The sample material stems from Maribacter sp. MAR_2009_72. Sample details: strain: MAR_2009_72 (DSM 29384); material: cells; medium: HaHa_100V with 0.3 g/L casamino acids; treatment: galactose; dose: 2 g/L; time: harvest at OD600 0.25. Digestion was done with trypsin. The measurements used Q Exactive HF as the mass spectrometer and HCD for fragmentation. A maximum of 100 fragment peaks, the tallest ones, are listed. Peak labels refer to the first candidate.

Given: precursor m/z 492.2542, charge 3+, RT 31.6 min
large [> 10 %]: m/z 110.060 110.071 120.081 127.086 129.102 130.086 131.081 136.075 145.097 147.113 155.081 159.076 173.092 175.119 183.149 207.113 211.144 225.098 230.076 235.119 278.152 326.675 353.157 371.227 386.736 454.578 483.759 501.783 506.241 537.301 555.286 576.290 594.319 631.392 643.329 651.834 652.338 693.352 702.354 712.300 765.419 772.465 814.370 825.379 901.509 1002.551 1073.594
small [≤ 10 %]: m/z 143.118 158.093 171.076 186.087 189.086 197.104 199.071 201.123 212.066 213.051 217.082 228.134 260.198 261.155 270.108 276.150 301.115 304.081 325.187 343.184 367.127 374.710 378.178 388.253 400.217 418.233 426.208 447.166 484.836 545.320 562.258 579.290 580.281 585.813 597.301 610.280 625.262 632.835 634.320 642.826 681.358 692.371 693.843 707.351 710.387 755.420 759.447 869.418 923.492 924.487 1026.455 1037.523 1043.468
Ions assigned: 147.113 (y1) | 260.198 (y2) | 388.253 (y3) | 772.465 (y6) | 386.736 (y6^2) | 901.509 (y7) | 1002.551 (y8) | 501.783 (y8^2) | 1073.594 (y9) | 537.301 (y9^2) | 594.319 (y10^2) | 651.834 (y11^2) | 702.354 (y12^2) | 173.092 (b2) | 129.102 (y1-H2O) | 130.086 (y1-NH3) | 371.227 (y3-NH3) | 585.813 (y10-NH3^2) | 642.826 (y11-H2O^2) | 643.329 (y11-NH3^2) | 693.352 (y12-H2O^2) | 693.843 (y12-NH3^2) | 155.081 (b2-H2O) | 270.108 (b3-H2O) | 145.097 (a2) | 301.115 (int. DNA) | 652.338 (y11^2+i)
Candidate: ATDNATELRDQLK
How sure: very strong, 99%
Other possibilities: none close
Modified residues: none; Explained intensity: 46%; Residues whose order the peaks leave open: L8-D10